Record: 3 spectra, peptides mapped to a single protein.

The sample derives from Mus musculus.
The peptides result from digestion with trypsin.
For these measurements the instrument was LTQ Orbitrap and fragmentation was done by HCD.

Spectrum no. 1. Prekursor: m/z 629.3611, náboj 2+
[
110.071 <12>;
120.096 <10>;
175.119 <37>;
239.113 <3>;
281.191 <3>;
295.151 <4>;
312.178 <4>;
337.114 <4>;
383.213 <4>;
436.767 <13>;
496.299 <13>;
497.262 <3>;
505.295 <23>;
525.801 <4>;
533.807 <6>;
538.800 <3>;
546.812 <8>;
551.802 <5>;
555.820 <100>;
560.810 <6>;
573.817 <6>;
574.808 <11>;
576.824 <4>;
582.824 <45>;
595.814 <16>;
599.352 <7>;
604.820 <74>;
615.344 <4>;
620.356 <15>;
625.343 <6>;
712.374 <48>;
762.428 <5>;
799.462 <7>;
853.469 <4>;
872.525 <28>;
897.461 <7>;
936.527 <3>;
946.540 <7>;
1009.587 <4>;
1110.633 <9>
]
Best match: (+32.06)-DTHK(+32.06)SEIAHR [probable, 90%]
Ion assignments: 110.071: imm(H); 120.096: a1; 175.119: y1; 239.113: int. TH; 295.151: y2-NH3; 312.178: y2; 383.213: y3; 436.767: y7^2+; 496.299: y4; 505.295: y8^2+; 546.812: y9-H2O^2+; 555.820: y9^2+; 620.356: p-H2O^2+; 625.343: y5; 712.374: y6; 762.428: b6; 872.525: y7; 946.540: b8; 1009.587: y8; 1110.633: y9

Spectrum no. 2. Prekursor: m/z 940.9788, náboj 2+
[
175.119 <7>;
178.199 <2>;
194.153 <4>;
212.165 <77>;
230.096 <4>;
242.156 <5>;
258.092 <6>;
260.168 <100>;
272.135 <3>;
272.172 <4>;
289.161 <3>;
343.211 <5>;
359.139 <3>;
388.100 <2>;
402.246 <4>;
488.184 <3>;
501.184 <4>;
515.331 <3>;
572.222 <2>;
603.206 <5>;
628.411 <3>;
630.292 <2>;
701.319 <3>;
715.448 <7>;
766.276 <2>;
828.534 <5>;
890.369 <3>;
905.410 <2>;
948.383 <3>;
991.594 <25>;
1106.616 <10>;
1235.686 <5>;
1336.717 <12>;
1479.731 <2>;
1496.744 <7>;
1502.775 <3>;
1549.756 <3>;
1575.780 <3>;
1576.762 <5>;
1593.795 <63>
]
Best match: RMPC(+57.02)TEDYLSLILNR [probable, 85%]; alternatively anything else [unlikely, 15%]
Ion assignments: 175.119: y1; 230.096: int. PC(+57.02)-CO; 258.092: int. PC(+57.02); 272.135: y2-NH3; 289.161: y2; 359.139: int. PC(+57.02)T; 402.246: y3; 488.184: int. PC(+57.02)TE; 515.331: y4; 603.206: int. PC(+57.02)TED; 628.411: y5; 715.448: y6; 766.276: int. PC(+57.02)TEDY; 828.534: y7; 991.594: y8; 1106.616: y9; 1336.717: y11; 1479.731: y12-NH3; 1496.744: y12; 1576.762: y13-NH3; 1593.795: y13

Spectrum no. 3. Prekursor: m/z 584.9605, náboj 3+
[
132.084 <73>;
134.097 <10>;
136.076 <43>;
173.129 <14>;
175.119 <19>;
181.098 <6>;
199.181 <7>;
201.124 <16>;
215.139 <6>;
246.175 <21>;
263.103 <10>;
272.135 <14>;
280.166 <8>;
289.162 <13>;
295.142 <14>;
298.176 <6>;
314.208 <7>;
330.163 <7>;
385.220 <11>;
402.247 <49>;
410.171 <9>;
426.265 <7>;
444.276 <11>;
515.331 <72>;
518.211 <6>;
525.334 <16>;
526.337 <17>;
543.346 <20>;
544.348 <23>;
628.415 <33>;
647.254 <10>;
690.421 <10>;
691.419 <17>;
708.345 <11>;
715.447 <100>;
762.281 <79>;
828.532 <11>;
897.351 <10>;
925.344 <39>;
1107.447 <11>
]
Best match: (+28.03)-MPC(+57.02)TEDYLSLILNR [probable, 90%]
Ion assignments: 132.084: a1; 136.076: imm(Y); 173.129: int. LS-CO; 175.119: y1; 201.124: int. LS; 272.135: y2-NH3; 289.162: y2; 314.208: int. LSL; 385.220: y3-NH3; 402.247: y3; 515.331: y4; 518.211: b4; 628.415: y5; 647.254: b5; 715.447: y6; 762.281: b6; 828.532: y7; 897.351: a7; 925.344: b7; 1107.447: b9-H2O

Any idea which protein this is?
Albumin (ALB, P02769, Bos taurus).

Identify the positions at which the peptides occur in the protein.
DTHKSEIAHR (25-34), RMPCTEDYLSLILNR (468-482), MPCTEDYLSLILNR (469-482).

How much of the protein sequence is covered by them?
4% of the protein: 25 of 607 residues.